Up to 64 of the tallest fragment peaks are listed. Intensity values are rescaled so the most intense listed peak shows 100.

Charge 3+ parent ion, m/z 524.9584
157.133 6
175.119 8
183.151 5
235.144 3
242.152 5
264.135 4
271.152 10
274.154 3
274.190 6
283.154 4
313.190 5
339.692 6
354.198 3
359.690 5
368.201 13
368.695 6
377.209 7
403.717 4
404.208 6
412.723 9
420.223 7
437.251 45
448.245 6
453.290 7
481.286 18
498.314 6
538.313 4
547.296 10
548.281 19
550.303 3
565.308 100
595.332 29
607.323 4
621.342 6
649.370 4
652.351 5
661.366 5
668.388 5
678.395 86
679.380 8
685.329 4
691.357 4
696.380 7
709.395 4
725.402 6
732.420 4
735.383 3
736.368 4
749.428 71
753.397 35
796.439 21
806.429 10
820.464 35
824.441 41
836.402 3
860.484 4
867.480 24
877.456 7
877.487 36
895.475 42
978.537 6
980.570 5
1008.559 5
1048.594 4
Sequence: GGRPLNTGAALQYVR (99%)
Mods: none; Formula: C68H113N23O20; Calculated monoisotopic mass: 1571.8532 Da
Identified fragments:
* 175.119 = y1 +R
* 274.190 = y2 +V
* 437.251 = y3 +Y
* 565.308 = y4 +Q
* 283.154 = y4++
* 678.395 = y5 +L
* 749.428 = y6 +A
* 820.464 = y7 +A
* 877.487 = y8 +G
* 978.537 = y9 +T
* 271.152 = b3 +GGR
* 368.201 = b4 +P
* 481.286 = b5 +L
* 595.332 = b6 +N
* 696.380 = b7 +T
* 753.397 = b8 +G
* 377.209 = b8++
* 824.441 = b9 +A
* 412.723 = b9++
* 895.475 = b10 +A
* 448.245 = b10++
* 1008.559 = b11 +L
* 420.223 = y3-NH3
* 547.296 = y4-H2O
* 548.281 = y4-NH3
* 661.366 = y5-NH3
* 339.692 = b7-H2O++
* 735.383 = b8-H2O
* 736.368 = b8-NH3
* 368.695 = b8-NH3++
* 806.429 = b9-H2O
* 403.717 = b9-H2O++
* 404.208 = b9-NH3++
* 877.456 = b10-H2O
* 691.357 = b14-NH3++
* 453.290 = a5
* 668.388 = a7
* 725.402 = a8
* 796.439 = a9
* 867.480 = a10
* 980.570 = a11
* 242.152 = internal-LQ
* 313.190 = internal-ALQ

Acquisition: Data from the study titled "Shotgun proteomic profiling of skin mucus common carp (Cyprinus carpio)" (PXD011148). The sample originates from Cyprinus carpio. The proteins had been digested by trypsin. Instrument | TripleTOF 5600.